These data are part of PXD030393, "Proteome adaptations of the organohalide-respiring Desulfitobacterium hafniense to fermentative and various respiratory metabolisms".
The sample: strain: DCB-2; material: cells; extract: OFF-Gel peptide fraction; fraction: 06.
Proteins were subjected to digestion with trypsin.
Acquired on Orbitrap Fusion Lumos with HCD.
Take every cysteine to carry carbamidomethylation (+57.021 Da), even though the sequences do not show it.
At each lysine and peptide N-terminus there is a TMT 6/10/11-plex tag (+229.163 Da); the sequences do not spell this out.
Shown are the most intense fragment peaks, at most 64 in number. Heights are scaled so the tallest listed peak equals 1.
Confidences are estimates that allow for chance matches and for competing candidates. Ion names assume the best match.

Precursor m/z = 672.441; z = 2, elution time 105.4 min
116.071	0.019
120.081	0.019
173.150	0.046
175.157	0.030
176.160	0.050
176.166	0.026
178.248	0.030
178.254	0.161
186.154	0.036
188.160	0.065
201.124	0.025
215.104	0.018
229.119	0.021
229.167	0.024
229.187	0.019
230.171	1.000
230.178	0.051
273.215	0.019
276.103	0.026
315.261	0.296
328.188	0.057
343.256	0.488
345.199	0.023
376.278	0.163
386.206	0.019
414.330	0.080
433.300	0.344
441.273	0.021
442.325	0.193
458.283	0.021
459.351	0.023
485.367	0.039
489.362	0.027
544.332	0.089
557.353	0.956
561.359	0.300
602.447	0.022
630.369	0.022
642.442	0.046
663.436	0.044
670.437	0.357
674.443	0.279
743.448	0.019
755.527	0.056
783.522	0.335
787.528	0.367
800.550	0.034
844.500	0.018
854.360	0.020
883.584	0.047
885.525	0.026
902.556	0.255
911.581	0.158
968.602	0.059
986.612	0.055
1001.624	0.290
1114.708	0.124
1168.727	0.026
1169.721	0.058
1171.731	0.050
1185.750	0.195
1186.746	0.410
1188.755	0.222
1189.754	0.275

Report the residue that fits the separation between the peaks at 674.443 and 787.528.
Observed 113.085, residue mass 113.084, matched to leucine or isoleucine (L/I).

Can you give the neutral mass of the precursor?
1342.867 Da, obtained as 2 × (m/z − 1.00728).

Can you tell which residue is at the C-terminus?
K (lysine).

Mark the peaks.
376.278 y1 +K, 433.300 y2 +G, 561.359 y3 +Q, 674.443 y4 +L, 787.528 y5 +L, 902.556 y6 +D, 1001.624 y7 +V, 343.256 b1 +L, 442.325 b2 +V, 557.353 b3 +D, 670.437 b4 +L, 783.522 b5 +L, 911.581 b6 +Q, 968.602 b7 +G, 544.332 y3-17, 885.525 y6-17, 315.261 a1, 414.330 a2, 642.442 a4, 755.527 a5, 883.584 a6, 663.436 p-18^2+, 201.124 int(DL-28), 215.104 int(VD), 229.119 int(DL), 328.188 int(VDL), 441.273 int(VDLL), 230.171 intact tag

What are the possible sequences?
LVDLLQGK
Chance of being right: 0.99

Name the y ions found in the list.
y1, y2, y3, y4, y5, y6 and y7.

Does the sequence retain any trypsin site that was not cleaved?
Zero.

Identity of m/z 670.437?
For m/z 670.437, the assignment is b4: the first 4 residues (LVDL), charge 1+.